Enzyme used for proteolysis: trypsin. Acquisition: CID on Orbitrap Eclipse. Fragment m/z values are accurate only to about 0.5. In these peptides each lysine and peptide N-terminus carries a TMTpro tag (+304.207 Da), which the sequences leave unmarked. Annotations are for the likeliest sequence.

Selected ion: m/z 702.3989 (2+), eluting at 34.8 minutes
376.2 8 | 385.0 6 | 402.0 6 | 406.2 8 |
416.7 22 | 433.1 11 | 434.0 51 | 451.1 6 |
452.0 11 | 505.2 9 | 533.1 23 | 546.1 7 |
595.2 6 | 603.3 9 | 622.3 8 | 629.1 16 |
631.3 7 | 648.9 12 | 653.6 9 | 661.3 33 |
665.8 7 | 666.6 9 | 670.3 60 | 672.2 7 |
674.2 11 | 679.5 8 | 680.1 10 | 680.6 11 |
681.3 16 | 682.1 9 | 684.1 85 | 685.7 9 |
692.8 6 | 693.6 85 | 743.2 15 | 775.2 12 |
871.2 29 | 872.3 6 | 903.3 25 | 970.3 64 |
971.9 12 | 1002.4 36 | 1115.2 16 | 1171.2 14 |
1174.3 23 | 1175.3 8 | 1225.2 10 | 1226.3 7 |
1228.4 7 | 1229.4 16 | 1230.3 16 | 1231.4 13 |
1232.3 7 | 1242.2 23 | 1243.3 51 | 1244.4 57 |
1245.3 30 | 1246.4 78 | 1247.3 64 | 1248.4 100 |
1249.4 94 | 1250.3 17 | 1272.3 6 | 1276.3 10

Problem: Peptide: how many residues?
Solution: The peptide is 10 residues long.

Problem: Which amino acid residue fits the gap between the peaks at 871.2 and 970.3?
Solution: gap=99.1; residue=valine (V); residue mass=99.1

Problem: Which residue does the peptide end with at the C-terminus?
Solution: R, that is, arginine.

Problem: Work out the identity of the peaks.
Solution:
ion	m/z
y3	402.0
y6	629.1
y7	743.2
y8	871.2
y9	970.3
b1	434.0
b2	533.1
b3	661.3
b4	775.2
b6	903.3
b7	1002.4
b9	1229.4
y3-NH3	385.0
a2	505.2
precursor-H2O++	693.6
y8 isotope	872.3

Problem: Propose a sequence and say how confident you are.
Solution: EVQNGAVINR - 99%

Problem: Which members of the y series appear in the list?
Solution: y3, y6, y7, y8 and y9.